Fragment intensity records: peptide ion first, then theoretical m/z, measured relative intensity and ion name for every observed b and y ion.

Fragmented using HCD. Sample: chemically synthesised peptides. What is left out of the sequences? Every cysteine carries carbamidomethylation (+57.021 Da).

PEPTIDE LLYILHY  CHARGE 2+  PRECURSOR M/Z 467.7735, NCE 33
182.081 / 2 = y1
227.175 / 23 = b2
319.140 / 100 = y2
390.239 / 11 = b3
432.224 / 36 = y3
503.323 / 2 = b4
545.308 / 18 = y4
708.372 / 49 = y5
821.456 / 9 = y6

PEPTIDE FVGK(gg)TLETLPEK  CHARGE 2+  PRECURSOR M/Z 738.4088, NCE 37
147.113 / 14 = y1
247.144 / 12 = b2
276.155 / 11 = y2
304.166 / 2 = b3
373.208 / 100 = y3
486.292 / 13 = y4
546.303 / 2 = b4
586.830 / 2 = y9++
587.340 / 13 = y5
615.340 / 2 = y10++
647.351 / 2 = b5
716.383 / 10 = y6
829.467 / 13 = y7
930.514 / 24 = y8
990.525 / 1 = b8
1172.652 / 3 = y9
1229.674 / 12 = y10

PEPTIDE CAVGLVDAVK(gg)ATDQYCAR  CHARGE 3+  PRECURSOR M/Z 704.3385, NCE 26
175.119 / 7 = y1
232.075 / 86 = b2
246.156 / 6 = y2
331.143 / 59 = b3
388.165 / 12 = b4
406.187 / 13 = y3
492.714 / 2 = y8++
501.249 / 15 = b5
569.250 / 18 = y4
599.816 / 2 = b11++
600.317 / 8 = b6
613.783 / 36 = y9++
663.317 / 16 = y10++
697.309 / 23 = y5
698.836 / 14 = y11++
715.344 / 8 = b7
756.349 / 29 = y12++
786.381 / 13 = b8
805.883 / 39 = y13++
812.336 / 30 = y6
853.414 / 4 = b15++
862.425 / 17 = y14++
885.450 / 11 = b9
890.936 / 100 = y15++
913.383 / 51 = y7
933.430 / 3 = b16++
940.470 / 79 = y16++
975.989 / 11 = y17++
984.420 / 74 = y8
1226.558 / 37 = y9
1325.627 / 8 = y10
1396.664 / 5 = y11
1511.691 / 6 = y12

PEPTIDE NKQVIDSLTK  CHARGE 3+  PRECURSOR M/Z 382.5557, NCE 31
147.113 / 54 = y1
243.145 / 25 = b2
248.160 / 74 = y2
338.697 / 5 = y6++
361.245 / 15 = y3
371.204 / 50 = b3
448.277 / 30 = y4
452.261 / 11 = y8++
470.272 / 68 = b4
563.304 / 100 = y5
676.388 / 12 = y6

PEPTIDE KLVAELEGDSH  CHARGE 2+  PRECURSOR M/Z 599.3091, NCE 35
156.077 / 100 = y1
242.186 / 6 = b2
243.109 / 18 = y2
341.255 / 5 = b3
412.292 / 2 = b4
415.157 / 12 = y4
541.334 / 2 = b5
544.200 / 6 = y5
657.284 / 7 = y6
857.364 / 11 = y8
956.432 / 9 = y9
1042.542 / 2 = b10
1069.516 / 4 = y10

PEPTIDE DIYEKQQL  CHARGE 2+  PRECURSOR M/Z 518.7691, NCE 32
132.102 / 24 = y1
229.118 / 65 = b2
260.160 / 6 = y2
388.219 / 18 = y3
392.182 / 12 = b3
404.714 / 12 = y6++
516.314 / 71 = y4
645.357 / 47 = y5
649.319 / 12 = b5
777.378 / 18 = b6
808.420 / 100 = y6